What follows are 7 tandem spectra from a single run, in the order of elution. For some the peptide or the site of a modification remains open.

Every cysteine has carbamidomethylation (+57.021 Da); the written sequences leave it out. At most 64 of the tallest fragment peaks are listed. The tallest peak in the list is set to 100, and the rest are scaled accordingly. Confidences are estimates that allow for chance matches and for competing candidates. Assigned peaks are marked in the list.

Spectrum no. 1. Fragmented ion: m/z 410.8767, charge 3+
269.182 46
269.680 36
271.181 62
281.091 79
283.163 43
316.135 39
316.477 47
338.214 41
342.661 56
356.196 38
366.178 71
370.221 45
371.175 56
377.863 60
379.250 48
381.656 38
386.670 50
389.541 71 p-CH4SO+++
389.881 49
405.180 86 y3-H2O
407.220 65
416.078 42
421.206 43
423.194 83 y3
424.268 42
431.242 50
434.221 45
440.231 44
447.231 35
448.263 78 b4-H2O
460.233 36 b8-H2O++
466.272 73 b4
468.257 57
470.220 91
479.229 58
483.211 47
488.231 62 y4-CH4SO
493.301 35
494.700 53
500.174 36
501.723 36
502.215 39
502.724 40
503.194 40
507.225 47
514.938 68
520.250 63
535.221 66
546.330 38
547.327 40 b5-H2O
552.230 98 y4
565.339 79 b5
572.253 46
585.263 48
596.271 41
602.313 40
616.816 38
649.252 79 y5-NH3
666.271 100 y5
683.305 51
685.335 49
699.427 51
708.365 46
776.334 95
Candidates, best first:
1) KHSLVNEEM[Oxidation]K	fairly high, 90%
Formula: C51H87N15O18S; Residues the ladder does not order: K1-L4, E8-K10

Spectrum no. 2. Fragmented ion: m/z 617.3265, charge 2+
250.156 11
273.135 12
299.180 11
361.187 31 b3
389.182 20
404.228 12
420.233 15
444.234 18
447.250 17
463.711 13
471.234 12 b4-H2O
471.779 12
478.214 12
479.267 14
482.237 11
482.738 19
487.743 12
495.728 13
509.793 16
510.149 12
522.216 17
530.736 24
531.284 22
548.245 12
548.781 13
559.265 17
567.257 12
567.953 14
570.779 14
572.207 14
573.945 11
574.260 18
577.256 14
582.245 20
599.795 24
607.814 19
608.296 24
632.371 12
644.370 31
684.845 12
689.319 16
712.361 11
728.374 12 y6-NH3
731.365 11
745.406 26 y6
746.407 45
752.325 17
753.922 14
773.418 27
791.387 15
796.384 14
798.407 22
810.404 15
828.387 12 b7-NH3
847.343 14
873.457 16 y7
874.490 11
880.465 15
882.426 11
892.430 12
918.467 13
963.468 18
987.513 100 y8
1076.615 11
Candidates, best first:
1) FVNQQDILEK	fairly high, 90%
Formula: C55H88N14O18; Residues the ladder does not order: F1-V2, Q5-K10

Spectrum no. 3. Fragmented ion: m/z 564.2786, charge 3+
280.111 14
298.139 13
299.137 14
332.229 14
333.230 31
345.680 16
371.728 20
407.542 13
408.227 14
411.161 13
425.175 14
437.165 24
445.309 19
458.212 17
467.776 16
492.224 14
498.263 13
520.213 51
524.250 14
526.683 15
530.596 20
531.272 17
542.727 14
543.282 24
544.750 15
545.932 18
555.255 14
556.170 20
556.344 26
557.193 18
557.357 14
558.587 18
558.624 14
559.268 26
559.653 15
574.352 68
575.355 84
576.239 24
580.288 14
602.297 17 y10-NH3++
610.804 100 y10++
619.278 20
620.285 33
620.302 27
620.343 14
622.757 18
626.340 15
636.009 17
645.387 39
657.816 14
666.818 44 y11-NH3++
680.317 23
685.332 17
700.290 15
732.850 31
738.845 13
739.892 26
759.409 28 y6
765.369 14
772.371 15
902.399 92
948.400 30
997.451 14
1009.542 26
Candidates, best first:
1) NLNEPNSYFNHTLK	low, 60%

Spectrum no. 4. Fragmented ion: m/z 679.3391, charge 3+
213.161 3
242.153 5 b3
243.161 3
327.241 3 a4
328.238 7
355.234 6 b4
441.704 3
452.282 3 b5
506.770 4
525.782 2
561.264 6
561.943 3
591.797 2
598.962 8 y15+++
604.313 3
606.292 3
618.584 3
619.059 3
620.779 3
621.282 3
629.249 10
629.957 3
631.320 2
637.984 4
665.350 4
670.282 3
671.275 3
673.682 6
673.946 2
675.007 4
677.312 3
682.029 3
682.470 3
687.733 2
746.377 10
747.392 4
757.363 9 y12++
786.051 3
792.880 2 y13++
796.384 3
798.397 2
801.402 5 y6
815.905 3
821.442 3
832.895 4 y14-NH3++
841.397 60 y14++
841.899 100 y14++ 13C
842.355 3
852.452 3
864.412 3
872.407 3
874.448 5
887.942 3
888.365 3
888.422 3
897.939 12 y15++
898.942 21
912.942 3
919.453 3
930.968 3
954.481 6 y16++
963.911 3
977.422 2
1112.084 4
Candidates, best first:
1) GAILPAGHFANWAFWYSK	fairly high, 90%
Formula: C101H134N24O22; Residues the ladder does not order: G1-A2, G7-W12, A13-K18

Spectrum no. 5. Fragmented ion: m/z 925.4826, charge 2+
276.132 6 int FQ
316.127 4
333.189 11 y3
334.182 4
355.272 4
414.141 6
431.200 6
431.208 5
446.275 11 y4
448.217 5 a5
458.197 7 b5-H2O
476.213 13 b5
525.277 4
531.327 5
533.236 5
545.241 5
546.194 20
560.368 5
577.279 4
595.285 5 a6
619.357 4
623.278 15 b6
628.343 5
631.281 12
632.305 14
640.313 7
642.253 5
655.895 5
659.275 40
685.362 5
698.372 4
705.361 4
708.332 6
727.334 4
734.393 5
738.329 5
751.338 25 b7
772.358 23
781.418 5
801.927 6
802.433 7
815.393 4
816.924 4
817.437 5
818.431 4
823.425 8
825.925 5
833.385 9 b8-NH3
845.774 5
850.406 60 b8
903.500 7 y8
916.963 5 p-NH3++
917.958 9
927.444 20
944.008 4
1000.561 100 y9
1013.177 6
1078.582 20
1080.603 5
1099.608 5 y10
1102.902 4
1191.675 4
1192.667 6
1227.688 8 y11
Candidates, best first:
1) FAAGEFQVPCALIIGTR	fairly high, 90%
Formula: C84H132N22O23S; Residues the ladder does not order: F1-E5, C10-I13, G15-R17

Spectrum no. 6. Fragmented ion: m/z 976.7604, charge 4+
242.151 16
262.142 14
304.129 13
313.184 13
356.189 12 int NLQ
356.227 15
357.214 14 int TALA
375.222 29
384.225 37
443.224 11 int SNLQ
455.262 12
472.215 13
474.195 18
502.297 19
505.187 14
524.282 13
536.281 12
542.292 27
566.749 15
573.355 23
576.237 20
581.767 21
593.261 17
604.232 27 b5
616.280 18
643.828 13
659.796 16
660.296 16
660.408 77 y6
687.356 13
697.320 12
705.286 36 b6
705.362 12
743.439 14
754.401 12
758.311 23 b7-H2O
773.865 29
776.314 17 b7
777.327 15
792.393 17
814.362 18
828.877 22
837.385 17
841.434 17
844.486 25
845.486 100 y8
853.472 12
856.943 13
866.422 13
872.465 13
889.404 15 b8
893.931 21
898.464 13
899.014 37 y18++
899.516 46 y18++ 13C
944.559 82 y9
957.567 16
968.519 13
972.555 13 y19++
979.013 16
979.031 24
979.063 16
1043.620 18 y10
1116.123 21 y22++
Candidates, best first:
1) NENM[Oxidation]VTALADGVSNLQISSFPGTVTLNAVVGQPFGVLK	fairly high, 90%
Formula: C172H279N45O56S; Residues the ladder does not order: N1-V5, A9-Q16, I17-S19, P21-A28, G31-Q32, P33-K38
Further peaks fit a co-eluting peptide: AAVAAASYSNYQAIVVLDK [z=2] - b3 242.151, b4 313.184, y3 375.222, b5 384.225, b6 455.262, b7 542.292

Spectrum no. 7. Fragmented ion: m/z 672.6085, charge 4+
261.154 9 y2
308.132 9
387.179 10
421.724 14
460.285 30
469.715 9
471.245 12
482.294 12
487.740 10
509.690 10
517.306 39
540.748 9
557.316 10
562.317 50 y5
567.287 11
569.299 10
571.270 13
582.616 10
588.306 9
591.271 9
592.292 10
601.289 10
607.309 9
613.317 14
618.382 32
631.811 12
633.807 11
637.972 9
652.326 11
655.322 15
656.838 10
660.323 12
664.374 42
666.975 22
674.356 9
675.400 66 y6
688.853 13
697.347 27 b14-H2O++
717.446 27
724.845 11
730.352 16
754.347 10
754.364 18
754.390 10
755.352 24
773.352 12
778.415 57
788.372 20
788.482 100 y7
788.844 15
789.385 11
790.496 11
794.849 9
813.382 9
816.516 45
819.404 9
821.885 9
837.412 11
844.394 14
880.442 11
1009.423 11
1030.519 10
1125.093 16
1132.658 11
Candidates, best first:
1) VIVESTGEAHISSTFNNIIISLTNK	low, 60%
Further peaks fit a co-eluting peptide: LAATHMEIGTDVNFGALTR [z=3] - y4 460.285, y5 517.306, y6 664.374, y7 778.415

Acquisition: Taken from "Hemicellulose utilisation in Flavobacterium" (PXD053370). The sample comes from Flavobacterium sp. F52. The sample: strain: DSM2064 (UW101); material: whole cells; medium: minimal A medium with xyloglucan. The proteins were cleaved with trypsin. Spectra from Orbitrap Fusion.